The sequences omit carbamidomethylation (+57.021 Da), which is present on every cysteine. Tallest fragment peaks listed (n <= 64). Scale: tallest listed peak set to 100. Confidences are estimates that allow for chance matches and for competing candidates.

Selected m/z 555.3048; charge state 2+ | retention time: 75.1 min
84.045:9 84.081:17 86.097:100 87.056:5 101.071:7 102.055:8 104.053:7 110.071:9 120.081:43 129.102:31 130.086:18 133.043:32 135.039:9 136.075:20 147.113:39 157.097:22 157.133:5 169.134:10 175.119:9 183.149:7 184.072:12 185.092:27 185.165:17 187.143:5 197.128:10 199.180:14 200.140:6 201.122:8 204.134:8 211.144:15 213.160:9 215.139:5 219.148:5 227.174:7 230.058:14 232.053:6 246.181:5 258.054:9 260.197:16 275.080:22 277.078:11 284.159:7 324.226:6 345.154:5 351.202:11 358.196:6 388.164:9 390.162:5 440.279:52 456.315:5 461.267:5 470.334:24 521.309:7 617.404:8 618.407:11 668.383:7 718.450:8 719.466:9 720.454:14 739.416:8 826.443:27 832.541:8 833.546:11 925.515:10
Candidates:
  SPVSAFGLFGK, confident, 99%
Modified residues: none
Calculated mass: 1108.5917 Da
Bond coverage: 8 of 10
Measured neutral mass: 1108.595 Da
Order not shown by the fragments: S1-P2, G7-L8
Assigned peaks:
imm(K-NH3) 84.081
imm(L/I) 86.097
imm(F) 120.081
y1-H2O 129.102
y1-NH3 130.086
y1 147.113
a2 157.097
b2 185.092
y2 204.134
b3 284.159
y3 351.202
y5 521.309
y6 668.383
y7 739.416
y8 826.443
y9 925.515

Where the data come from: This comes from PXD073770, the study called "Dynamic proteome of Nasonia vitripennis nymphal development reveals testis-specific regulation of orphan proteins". Biological source: Nasonia vitripennis. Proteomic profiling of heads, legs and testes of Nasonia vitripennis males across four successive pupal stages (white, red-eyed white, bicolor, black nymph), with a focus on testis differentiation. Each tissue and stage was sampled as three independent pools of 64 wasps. Enzymatic digestion was performed using trypsin. Mass spectrometer: Q Exactive HF.